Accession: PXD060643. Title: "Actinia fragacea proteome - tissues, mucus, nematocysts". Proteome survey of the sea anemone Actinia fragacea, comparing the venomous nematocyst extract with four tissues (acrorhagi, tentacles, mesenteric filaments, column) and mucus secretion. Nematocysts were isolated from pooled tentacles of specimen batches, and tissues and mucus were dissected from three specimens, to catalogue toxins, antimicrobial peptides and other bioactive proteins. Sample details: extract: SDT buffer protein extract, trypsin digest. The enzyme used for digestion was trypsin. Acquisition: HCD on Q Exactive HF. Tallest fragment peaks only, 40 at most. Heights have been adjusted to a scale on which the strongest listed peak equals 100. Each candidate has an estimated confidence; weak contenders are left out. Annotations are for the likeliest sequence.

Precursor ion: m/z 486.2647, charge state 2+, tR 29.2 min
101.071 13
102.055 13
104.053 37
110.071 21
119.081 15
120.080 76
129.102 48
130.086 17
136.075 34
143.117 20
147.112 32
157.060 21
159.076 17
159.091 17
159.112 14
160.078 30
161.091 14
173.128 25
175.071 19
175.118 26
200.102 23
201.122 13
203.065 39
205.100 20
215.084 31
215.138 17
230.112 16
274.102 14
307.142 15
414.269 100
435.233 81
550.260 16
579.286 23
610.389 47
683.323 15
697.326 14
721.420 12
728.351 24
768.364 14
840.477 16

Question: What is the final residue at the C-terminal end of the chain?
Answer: Lysine, symbol K.

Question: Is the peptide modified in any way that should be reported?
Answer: No, nothing to report.

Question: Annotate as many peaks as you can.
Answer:
102.055  Imm-E
104.053  Imm-M
129.102  y1-H2O
130.086  y1-NH3
147.112  y1
205.100  a2
215.084  b2-H2O
414.269  y4
610.389  y6
721.420  y7-H2O
840.477  y8

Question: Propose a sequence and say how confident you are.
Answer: MTEPVPGIK - secure, 99%